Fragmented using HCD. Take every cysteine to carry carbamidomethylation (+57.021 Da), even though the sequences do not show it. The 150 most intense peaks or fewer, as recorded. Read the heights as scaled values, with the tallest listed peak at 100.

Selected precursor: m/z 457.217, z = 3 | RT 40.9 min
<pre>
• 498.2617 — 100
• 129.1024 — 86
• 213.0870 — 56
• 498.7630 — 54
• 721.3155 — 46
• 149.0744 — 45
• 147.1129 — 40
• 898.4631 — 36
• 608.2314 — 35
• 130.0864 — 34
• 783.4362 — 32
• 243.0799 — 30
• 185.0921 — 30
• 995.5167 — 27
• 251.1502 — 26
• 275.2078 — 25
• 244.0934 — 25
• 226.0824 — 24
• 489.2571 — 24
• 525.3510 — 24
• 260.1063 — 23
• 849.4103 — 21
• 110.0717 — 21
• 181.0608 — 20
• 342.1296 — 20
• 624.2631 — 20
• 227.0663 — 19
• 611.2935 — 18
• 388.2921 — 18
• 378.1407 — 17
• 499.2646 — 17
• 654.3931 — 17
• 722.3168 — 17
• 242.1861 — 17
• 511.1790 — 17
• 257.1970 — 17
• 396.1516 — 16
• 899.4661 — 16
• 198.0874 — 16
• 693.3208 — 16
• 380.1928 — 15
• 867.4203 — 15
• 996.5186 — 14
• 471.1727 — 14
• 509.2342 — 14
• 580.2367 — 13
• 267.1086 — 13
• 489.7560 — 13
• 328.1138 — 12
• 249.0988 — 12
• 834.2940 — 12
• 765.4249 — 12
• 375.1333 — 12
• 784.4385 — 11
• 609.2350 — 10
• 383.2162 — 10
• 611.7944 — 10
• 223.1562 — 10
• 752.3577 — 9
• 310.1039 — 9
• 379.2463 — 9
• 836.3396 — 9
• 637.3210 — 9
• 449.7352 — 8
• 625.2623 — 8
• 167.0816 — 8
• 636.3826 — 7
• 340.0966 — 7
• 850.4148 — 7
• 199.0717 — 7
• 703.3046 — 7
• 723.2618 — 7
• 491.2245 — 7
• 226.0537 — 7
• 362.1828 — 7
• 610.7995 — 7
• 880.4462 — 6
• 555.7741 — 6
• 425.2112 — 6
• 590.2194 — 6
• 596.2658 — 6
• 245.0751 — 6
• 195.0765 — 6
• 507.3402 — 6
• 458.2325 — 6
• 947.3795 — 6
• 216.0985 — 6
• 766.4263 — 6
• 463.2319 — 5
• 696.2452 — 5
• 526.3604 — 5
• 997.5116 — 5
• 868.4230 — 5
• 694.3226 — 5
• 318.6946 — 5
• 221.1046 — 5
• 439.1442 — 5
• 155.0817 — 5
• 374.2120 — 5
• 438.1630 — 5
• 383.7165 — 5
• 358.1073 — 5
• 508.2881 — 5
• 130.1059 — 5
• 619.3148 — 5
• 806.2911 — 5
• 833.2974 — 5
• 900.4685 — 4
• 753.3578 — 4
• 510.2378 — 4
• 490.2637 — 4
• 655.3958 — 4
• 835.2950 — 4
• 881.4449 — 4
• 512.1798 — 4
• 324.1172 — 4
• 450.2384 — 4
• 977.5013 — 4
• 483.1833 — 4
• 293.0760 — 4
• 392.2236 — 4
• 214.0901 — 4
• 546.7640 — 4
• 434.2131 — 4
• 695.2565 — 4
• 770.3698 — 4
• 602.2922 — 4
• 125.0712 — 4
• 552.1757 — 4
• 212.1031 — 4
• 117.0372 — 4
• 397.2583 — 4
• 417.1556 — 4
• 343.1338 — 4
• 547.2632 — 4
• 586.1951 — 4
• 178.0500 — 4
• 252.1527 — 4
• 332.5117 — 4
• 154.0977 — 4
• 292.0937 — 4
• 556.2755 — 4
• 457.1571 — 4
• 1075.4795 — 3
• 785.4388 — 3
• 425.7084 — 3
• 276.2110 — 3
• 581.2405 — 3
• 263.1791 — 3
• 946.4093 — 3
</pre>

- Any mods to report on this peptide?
  No.

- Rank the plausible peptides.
  MQDPDEEHLKK (0.99)

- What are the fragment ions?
  y8(2+) (498.2617) | y1-18 (129.1024) | y8(2+) iso1 (498.7630) | internal-PDEEHL (721.3155) | y1 (147.1129) | y7 (898.4631) | internal-PDEEH (608.2314) | y1-17 (130.0864) | y6 (783.4362) | b2-17 (243.0799) | y8 (995.5167) | y2 (275.2078) | y8-18(2+) (489.2571) | y4 (525.3510) | b2 (260.1063) | Imm-H (110.0717) | internal-PDE (342.1296) | y10-17(2+) (611.2935) | y3 (388.2921) | internal-EEH-18 (378.1407) | y8(2+) iso2 (499.2646) | y5 (654.3931) | internal-PDEEHL iso1 (722.3168) | internal-DEEH (511.1790) | y2-18 (257.1970) | internal-EEH (396.1516) | y7 iso1 (899.4661) | internal-EHL (380.1928) | y8 iso1 (996.5186) | internal-PDEE (471.1727) | internal-EEHL (509.2342) | y8-18(2+) iso1 (489.7560) | internal-DPD (328.1138) | y6-18 (765.4249) | b3 (375.1333) | y6 iso1 (784.4385) | internal-PDEEH iso1 (609.2350) | y6-18(2+) (383.2162) | y10-17(2+) iso1 (611.7944) | internal-HLK (379.2463) | y7(2+) (449.7352) | y5-18 (636.3826) | internal-EHL-18 (362.1828) | y10-18(2+) (610.7995) | y7-18 (880.4462) | y9(2+) (555.7741) | y4-18 (507.3402) | y6-18 iso1 (766.4263) | y5-18(2+) (318.6946) | y6-18(2+) iso1 (383.7165) | b3-17 (358.1073) | internal-EHLK (508.2881) | y1-18 iso1 (130.1059) | y7 iso2 (900.4685) | internal-EEHL iso1 (510.2378) | y5 iso1 (655.3958) | y7-18 iso1 (881.4449) | internal-DEEH iso1 (512.1798) | internal-PDE-18 (324.1172) | y7(2+) iso1 (450.2384) | y8-18 (977.5013) | y6(2+) (392.2236) | y9-18(2+) (546.7640) | internal-PDE iso1 (343.1338) | y9-18(2+) iso1 (547.2632) | y8(3+) (332.5117) | y9(2+) iso1 (556.2755) | internal-DPDE (457.1571) | y6 iso2 (785.4388) | y2 iso1 (276.2110) | y4(2+) (263.1791)